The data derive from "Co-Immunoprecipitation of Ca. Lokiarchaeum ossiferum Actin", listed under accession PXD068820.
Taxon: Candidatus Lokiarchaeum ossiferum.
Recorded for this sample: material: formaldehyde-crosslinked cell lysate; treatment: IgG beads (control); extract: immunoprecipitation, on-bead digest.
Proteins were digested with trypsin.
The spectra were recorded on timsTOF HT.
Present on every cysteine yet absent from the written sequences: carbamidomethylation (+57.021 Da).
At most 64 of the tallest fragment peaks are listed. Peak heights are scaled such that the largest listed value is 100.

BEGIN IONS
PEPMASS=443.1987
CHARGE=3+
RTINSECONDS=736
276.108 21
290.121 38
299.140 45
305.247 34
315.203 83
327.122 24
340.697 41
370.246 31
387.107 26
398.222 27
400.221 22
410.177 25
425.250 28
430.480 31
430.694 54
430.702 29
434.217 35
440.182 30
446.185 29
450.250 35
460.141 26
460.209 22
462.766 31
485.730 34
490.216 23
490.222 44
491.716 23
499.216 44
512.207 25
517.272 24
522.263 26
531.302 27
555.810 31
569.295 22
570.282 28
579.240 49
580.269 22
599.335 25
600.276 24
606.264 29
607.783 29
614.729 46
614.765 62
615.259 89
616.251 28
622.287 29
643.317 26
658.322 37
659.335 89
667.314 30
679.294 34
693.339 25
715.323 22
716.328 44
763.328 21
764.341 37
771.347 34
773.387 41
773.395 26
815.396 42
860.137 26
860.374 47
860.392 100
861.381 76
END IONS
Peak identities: 763.328 (y6), 860.374 (y7 +P), 430.694 (y7++), 499.216 (y8++ +H), 579.240 (y9++ +C), 614.765 (y10++ +A), 410.177 (y10+++), 622.287 (b6)
Sequence: VACHPGCHYAR
Estimated confidence: 85%
Competing matches: none of these 15%
Theoretical neutral mass: 1326.5710 Da
Precursor mass error: +2.5 ppm
Share of listed intensity explained: 14%
Protein match: H(2):CoB-CoM heterodisulfide,ferredoxin reductase subunit B (NEF87_001640, A0ABY6HPB2)
Location: 148-158
Measured neutral mass: 1326.574 Da